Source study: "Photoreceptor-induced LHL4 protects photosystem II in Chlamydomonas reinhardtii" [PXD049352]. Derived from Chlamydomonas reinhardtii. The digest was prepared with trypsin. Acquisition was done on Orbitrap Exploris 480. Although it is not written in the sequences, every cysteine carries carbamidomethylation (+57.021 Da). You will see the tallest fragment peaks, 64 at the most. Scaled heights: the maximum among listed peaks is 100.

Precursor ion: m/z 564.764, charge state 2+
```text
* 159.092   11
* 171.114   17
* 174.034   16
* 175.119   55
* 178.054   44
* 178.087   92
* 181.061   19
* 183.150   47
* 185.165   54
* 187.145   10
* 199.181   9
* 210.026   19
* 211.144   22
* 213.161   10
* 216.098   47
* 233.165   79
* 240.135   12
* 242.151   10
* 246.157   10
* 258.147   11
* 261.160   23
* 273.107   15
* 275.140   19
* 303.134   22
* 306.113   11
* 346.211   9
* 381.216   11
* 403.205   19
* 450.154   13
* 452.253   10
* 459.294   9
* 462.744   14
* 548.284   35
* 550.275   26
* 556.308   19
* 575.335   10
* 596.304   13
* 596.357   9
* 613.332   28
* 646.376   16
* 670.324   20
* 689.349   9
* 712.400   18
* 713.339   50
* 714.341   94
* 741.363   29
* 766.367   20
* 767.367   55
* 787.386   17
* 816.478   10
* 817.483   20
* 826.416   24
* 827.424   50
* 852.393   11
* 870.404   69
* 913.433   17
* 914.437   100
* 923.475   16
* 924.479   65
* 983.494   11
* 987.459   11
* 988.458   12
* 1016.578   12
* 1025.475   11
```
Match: SQFGNWYAR - 90%
PTMs: none
Chemical formula: C52H69N15O14
Calculated mass: 1127.5148 Da
From protein: Rieske domain-containing protein (CHLRE_17g724600v5, A0A2K3CQJ1)
Protein positions: 229-237
Taxon: Chlamydomonas reinhardtii
Measured neutral mass: 1127.513 Da
Order taken from the database: S1-Q2, G4-Y7
Explained peaks: Imm-W at 159.092; y(1) at 175.119; b(2) at 216.098; y(2) at 246.157; y(6) at 766.367; y(7) at 913.433